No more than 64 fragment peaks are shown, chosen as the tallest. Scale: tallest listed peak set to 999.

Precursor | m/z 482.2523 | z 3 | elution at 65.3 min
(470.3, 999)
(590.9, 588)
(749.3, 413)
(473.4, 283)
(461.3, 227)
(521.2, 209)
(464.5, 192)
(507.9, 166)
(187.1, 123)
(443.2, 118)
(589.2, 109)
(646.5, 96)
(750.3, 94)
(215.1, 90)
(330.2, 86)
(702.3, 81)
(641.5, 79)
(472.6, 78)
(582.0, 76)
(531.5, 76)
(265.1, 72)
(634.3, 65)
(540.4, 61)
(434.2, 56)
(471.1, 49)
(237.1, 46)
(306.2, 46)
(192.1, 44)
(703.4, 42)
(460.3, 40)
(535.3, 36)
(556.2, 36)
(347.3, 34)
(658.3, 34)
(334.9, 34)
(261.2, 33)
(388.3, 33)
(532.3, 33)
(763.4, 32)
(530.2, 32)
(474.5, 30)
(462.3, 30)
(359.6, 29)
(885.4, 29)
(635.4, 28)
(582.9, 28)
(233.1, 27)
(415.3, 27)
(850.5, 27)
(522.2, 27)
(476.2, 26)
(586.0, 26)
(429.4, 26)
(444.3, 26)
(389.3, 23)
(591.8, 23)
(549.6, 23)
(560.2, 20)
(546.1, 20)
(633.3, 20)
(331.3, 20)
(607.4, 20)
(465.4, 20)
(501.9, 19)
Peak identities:
  347.3 y3+ +TAR
  461.3 y4+ +N
  560.2 y5+ +V
  540.4 y9++
  590.9 y10++ +T
  641.5 y11++ +T
  265.1 b2+ +YT
  607.4 b5+ +TLK
  885.4 b7+ +DY
  330.2 y3-NH3+
  589.2 b5-H2O+
  237.1 a2+
  443.2 b7++ or y4-H2O+
  462.3 y4+ isotope
Possible sequences: {"YTTLKDYVNTAR": "99%"}
Modifications: none
Elemental formula: C64H101N17O21
Theoretical neutral mass: 1443.7358 Da
Precursor mass error: -0.5 ppm
Share of listed intensity explained: 27%
Precursor neutral mass: 1443.735 Da
Order not fixed by the main ion series: L4-K5, D6-Y7, T10-R12

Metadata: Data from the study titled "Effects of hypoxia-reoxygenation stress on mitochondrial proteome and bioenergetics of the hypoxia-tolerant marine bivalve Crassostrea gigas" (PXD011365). Sample from Magallana gigas. The sample: material: gill mitochondria; extract: phosphoprotein-enriched mitochondrial proteins. The protease here was trypsin. Fragmented by CID. Fragment masses are of low resolution, good to about 0.5 m/z.